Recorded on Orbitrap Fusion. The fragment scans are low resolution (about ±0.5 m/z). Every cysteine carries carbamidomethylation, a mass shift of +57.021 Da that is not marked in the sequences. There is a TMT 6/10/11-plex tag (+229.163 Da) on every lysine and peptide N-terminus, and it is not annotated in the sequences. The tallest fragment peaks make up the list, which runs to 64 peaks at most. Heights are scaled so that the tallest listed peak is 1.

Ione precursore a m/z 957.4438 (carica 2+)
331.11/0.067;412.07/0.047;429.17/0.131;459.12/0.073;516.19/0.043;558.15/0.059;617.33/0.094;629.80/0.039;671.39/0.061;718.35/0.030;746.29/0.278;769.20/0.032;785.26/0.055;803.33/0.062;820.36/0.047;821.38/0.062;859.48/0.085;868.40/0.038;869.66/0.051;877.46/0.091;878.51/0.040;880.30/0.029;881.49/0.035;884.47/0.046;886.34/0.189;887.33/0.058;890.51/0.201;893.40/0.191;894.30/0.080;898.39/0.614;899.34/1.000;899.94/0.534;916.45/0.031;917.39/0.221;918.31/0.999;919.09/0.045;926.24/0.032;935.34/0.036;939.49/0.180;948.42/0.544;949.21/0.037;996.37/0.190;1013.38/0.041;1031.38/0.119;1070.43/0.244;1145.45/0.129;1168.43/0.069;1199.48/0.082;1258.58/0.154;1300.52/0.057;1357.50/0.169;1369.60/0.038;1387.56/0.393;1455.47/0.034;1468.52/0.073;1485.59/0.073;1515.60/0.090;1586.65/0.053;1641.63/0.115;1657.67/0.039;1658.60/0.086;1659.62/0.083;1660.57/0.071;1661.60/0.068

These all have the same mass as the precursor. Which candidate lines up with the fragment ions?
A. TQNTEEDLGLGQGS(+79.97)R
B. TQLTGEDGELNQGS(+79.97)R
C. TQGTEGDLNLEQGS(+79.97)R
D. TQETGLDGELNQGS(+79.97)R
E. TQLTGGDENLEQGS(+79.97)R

TQGTEGDLNLEQGS(+79.97)R, choice C. The number of matched b and y ions is 7 for A, 8 for B, 16 for C, 9 for D and 10 for E.

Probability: 0.99
Peaks accounted for: {"769.20": "y6", "996.37": "y8", "1168.43": "y10", "1455.47": "y13", "331.11": "b1", "459.12": "b2", "516.19": "b3", "617.33": "b4", "746.29": "b5", "803.33": "b6", "918.31": "b7", "1031.38": "b8", "1145.45": "b9", "1258.58": "b10", "1387.56": "b11", "1515.60": "b12", "429.17": "y4-H3PO4", "558.15": "y5-H3PO4", "671.39": "y6-H3PO4", "898.39": "y8-H3PO4", "1070.43": "y10-H3PO4", "1199.48": "y11-H3PO4", "1300.52": "y12-H3PO4", "1357.50": "y13-H3PO4", "1485.59": "y14-H3PO4", "1369.60": "b11-H2O", "1641.63": "b14-H3PO4", "718.35": "a5", "948.42": "p-H2O²⁺"}